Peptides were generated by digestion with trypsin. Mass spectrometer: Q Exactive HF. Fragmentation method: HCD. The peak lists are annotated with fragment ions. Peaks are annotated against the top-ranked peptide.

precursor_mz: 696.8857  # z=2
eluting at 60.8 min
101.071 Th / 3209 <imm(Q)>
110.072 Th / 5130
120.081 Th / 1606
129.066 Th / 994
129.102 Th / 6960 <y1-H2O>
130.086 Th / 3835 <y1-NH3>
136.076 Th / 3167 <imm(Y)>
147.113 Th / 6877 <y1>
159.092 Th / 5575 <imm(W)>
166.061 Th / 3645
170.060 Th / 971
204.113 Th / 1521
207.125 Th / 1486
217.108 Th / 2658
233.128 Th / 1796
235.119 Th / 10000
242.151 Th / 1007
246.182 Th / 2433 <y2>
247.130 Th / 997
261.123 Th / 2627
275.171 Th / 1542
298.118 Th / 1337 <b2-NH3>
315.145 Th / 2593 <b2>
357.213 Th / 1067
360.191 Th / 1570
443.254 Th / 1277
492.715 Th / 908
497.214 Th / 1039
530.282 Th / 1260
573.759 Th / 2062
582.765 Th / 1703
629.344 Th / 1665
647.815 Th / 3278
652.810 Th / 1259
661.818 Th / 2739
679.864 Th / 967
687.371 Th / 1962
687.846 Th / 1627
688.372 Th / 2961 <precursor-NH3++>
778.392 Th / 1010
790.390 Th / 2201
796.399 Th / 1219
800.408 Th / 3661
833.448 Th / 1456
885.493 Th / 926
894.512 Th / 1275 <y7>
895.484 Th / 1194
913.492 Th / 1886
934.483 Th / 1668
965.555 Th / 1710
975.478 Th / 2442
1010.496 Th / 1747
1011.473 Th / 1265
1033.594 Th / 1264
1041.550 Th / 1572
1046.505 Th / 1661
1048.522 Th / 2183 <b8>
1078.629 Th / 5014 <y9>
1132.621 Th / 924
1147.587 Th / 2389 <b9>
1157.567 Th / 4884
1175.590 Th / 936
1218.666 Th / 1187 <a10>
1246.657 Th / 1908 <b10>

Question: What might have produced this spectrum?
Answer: {"WQLAYRTEVVK": "99%"}

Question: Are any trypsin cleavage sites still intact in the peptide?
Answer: Missed after R6; count 1.

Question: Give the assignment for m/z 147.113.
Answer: mz=147.113; ion=y1; description=the last residue (K), charge 1+

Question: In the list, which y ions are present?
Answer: y1, y2, y7 and y9.

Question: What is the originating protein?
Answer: Copine-1 (Cpne1, Q8C166), residues 171 to 181.